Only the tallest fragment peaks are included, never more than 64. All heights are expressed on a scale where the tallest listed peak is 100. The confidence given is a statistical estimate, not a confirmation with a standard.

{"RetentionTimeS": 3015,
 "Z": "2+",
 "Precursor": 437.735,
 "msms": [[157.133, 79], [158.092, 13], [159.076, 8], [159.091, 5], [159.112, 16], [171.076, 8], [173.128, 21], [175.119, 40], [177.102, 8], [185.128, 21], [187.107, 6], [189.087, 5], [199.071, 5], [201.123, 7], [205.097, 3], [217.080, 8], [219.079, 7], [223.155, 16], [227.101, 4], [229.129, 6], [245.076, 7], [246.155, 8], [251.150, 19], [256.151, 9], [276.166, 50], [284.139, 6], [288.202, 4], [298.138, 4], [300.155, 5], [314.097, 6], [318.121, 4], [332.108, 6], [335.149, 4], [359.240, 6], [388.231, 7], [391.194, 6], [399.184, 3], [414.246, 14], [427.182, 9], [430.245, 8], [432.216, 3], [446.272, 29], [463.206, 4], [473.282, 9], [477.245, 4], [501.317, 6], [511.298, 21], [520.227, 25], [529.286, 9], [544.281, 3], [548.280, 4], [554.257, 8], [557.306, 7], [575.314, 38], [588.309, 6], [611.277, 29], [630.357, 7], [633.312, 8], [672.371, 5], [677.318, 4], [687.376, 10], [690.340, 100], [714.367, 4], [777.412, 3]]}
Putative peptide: ALDESLAR
Conf.: near certain
Lower-ranked matches: -
Modifications: none | Molecular formula: C36H63N11O14 | Calculated mass: 873.4556 Da | Matched intensity: 51% | Backbone bonds with an ion: 6 of 7 | Organism: Ruegeria pomeroyi | Order not fixed by the main ion series: A1-L2
Peak labels:
- 175.119: y1
- 246.155: y2
- 359.240: y3
- 446.272: y4
- 575.314: y5
- 690.340: y6
- 185.128: b2
- 300.155: b3
- 158.092: y1-NH3
- 229.129: y2-NH3
- 557.306: y5-H2O
- 157.133: a2
- 173.128: internal-SL-CO
- 189.087: internal-ES-CO
- 199.071: internal-ES-H2O
- 201.123: internal-SL
- 217.080: internal-ES
- 245.076: internal-DE
- 314.097: internal-DES-H2O
- 332.108: internal-DES

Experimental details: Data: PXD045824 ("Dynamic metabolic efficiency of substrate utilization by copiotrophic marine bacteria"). The study's record names Alteromonas macleodii and Ruegeria pomeroyi DSS-3. Recorded for this sample: strain: DSS-3; material: cells; medium: acetate. The digesting enzyme was trypsin. Mass spectrometer used: Orbitrap Fusion.